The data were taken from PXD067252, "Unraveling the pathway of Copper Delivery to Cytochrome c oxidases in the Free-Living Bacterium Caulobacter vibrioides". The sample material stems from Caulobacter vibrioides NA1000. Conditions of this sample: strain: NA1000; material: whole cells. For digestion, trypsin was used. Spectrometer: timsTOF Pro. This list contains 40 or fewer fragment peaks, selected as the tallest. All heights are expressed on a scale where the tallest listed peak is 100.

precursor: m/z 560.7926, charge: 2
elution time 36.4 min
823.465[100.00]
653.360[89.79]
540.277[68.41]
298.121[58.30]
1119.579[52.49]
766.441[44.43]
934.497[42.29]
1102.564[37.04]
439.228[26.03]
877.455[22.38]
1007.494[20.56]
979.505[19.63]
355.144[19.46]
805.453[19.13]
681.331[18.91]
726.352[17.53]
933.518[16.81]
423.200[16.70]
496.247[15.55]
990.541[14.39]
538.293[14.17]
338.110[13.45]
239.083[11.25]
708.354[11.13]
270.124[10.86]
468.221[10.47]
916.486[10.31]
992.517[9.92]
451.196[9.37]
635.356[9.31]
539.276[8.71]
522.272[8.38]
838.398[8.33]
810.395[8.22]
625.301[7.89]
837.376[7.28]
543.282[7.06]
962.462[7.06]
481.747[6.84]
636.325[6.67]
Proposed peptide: WQ[Ammonia-loss]GLLTYTR
Posterior probability: 75%
Could also be: none in contention
Peak labels:
439.23 y3
540.28 y4
653.36 y5
766.44 y6
823.47 y7
934.50 y8
298.12 b2
468.22 b4
522.27 y4-H2O
635.36 y5-H2O
805.45 y7-H2O
916.49 y8-H2O
338.11 b3-NH3
451.20 b4-NH3
270.12 a2